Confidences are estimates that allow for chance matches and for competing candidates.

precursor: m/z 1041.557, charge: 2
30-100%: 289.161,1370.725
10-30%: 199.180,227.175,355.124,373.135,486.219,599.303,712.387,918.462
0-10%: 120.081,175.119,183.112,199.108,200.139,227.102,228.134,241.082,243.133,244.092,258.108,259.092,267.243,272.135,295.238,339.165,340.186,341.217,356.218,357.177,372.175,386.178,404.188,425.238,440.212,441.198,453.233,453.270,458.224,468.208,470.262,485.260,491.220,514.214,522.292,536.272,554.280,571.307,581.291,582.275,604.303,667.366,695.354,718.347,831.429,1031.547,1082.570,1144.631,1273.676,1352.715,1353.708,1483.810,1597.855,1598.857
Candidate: IIEENIPELLSLNLSN[Deamidated]NR
P(correct): 0.99
Mods: deamidation on N16
Elemental formula: C90H152N24O32
Calculated mass: 2081.1004 Da
Bond coverage: 16 of 17
Source protein: Nuclear RNA export factor 1 (NXF1, Q9UBU9)
Protein's organism: Homo sapiens
Measured neutral mass: 2081.099 Da
Order taken from the database: none
What each peak is: y1+ 175.119, internal-PE-CO 199.108, a2+ 199.180, internal-NI-CO 200.139, internal-PE 227.102, b2+ 227.175, internal-NI 228.134, internal-EE-H2O 241.082, internal-IE 243.133, internal-EN 244.092, internal-EE 259.092, y2-NH3+ 272.135, y2+ 289.161, internal-ENI-H2O 339.165, internal-IPE 340.186, internal-LNL 341.217, internal-EEN-H2O 355.124, b3+ 356.218, internal-ENI 357.177, internal-IEE 372.175, internal-EEN 373.135, y3-H2O+ 386.178, y3+ 404.188, internal-IPEL 453.270, b4+ 485.260, internal-IEEN 486.219, y4+ 491.220, a5+ 571.307, b5-H2O+ 581.291, b5-NH3+ 582.275, b5+ 599.303, y5+ 604.303, b6-NH3+ 695.354, b6+ 712.387, y6+ 718.347, y7+ 831.429, y8+ 918.462, y9+ 1031.547, y10+ 1144.631, y11+ 1273.676, y12-H2O+ 1352.715, y12-NH3+ 1353.708, y12+ 1370.725, y13+ 1483.810, y14+ 1597.855, y14+ M+1 1598.857

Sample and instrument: Source species: Homo sapiens. Sample conditions: material: T lymphocyte nuclei; extract: TiO2 phosphopeptide enrichment; silac mix: resting vs IL-2 stimulated 5 min. Cleavage enzyme: trypsin. The experiment used HCD for fragmentation.